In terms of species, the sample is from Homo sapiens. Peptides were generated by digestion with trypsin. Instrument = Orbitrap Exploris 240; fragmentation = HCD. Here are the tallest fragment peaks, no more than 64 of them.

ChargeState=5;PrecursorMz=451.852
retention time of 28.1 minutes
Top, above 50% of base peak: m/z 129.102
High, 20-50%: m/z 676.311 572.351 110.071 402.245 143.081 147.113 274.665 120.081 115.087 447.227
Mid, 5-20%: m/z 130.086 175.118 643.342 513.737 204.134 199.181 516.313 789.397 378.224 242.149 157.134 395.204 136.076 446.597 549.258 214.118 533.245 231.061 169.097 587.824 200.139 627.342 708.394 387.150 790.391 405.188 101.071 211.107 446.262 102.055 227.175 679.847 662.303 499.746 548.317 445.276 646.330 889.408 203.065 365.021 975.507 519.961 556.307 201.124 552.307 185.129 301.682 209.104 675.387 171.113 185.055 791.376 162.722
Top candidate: VDKAAAAAAALQAKSDEKAAVAGK [90%]
Modifications: none; Molecular formula: C96H167N29O33; Share of listed intensity explained: 31%; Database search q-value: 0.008; Protein: Large ribosomal subunit protein uL4 (RPL4, P36578); Protein positions: 351-374; Species: Homo sapiens; Order not shown by the fragments: V1-A6, L11-Q12, S15-K18, A20-A22
Peak identities:
  147.113 y1 +K
  204.134 y2 +G
  445.276 y5 +AVA
  516.313 y6 +A
  975.507 y10
  552.307 y11++ +K
  587.824 y12++ +A
  708.394 y14++ +LQ
  519.961 y16+++ +AA
  556.307 b6
  627.342 b7 +A
  129.102 y1-H2O
  130.086 y1-NH3
  378.224 y8-H2O++
  643.342 y13-NH3++
  675.387 b15-H2O++
  101.071 Q immonium
  102.055 E immonium